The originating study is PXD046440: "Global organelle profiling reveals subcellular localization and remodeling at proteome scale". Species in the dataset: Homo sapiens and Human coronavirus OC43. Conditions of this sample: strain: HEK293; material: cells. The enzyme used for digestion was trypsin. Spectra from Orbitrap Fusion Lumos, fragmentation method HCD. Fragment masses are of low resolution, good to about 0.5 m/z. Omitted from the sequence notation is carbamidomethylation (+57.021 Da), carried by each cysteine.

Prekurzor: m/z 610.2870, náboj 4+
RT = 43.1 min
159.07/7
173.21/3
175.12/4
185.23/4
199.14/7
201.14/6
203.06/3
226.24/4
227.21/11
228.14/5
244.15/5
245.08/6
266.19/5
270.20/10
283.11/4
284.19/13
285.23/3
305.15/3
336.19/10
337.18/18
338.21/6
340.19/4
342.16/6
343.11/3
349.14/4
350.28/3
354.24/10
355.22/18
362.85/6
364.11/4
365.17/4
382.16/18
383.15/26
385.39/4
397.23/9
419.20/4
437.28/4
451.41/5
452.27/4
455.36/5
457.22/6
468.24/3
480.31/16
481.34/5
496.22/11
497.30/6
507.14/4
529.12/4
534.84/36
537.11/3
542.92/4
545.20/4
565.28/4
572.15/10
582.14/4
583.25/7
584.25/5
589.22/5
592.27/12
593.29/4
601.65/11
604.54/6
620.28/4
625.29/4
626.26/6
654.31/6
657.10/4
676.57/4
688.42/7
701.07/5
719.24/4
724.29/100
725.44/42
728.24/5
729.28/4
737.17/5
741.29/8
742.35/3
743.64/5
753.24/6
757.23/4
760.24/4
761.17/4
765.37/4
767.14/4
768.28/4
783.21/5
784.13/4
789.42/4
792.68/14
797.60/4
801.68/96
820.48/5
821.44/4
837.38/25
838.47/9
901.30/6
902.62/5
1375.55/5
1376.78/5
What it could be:
  RIPLEDIPEDDDECSAWLHK | 99%
Elemental formula: C105H160N28O37S
Theoretical neutral mass: 2437.1220 Da
Share of listed intensity explained: 50%
Bonds covered: 11 of 19
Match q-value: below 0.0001
Neutral mass: 2437.119 Da
Identified fragments:
immonium W 159.07
b2 270.20
y2 284.19
b3-H2O 349.14
y3 397.23
b4 480.31
b4+i 481.34
y13³⁺ 534.84
y4 583.25
b5-NH3 592.27
b5-NH3+i 593.29
y5 654.31
y11²⁺ 688.42
b6 724.29
b6+i 725.44
y6 741.29
y6+i 742.35
y13-H2O²⁺ or y13-NH3²⁺ 792.68
y13²⁺ 801.68
b7 837.38
b7+i 838.47
y7 901.30
y11 1375.55